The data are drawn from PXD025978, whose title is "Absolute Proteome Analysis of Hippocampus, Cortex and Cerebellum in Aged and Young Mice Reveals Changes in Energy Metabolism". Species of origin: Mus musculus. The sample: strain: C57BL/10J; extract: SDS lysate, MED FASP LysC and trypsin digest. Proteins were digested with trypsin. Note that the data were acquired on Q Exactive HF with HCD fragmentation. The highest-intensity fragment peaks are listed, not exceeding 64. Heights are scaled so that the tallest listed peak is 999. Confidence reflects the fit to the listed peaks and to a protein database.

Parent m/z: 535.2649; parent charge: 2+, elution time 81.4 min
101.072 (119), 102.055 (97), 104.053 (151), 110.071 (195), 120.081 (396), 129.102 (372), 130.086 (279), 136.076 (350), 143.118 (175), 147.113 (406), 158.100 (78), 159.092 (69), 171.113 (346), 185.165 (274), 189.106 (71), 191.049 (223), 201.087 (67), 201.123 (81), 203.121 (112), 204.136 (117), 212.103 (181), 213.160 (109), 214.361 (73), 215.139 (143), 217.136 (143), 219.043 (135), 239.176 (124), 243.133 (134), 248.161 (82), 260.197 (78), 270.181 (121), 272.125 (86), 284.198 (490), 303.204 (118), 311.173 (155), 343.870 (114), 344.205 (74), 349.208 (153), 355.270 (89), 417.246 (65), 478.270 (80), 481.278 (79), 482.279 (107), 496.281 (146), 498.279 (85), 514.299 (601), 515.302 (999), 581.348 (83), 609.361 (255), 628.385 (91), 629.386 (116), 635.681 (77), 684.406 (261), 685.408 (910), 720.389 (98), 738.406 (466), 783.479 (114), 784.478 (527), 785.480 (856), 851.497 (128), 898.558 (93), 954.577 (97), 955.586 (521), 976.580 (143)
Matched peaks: 738.406: y_6, 147.113: y_1, 120.081: imm F, 129.102: y_1-H2O, 130.086: y_1-NH3, 609.361: y_5, 191.049: a_2, 349.208: y_3, 496.281: y_4, 219.043: b_2, 851.497: y_7, 720.389: y_6-H2O, 102.055: imm E, 248.161: y_2, 478.270: y_4-H2O, 417.246: y_7-H2O(2+)
Assignment: DCIELFTTK
Estimated confidence: confident
Chemical formula: C47H76N10O16S; Calculated monoisotopic mass: 1068.5161 Da; Error: -0.8 ppm; Share of listed intensity explained: 25%; Backbone bonds with an ion: 7 of 8; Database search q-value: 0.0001; Protein: Ubiquitin carboxyl-terminal hydrolase 15 (Usp15, Q8R5H1); Residues: 790-798; Species: Mus musculus; Measured neutral mass: 1068.515 Da; Residues whose order the peaks leave open: D1-C2
Further peaks fit a co-eluting peptide: IGIVGLPNVGK (2+, m/z 533.84): 171.113: b_2, 204.136: y_2, 284.198: b_3, 303.204: y_3, 514.299: y_5, 684.406: y_7, 783.479: y_8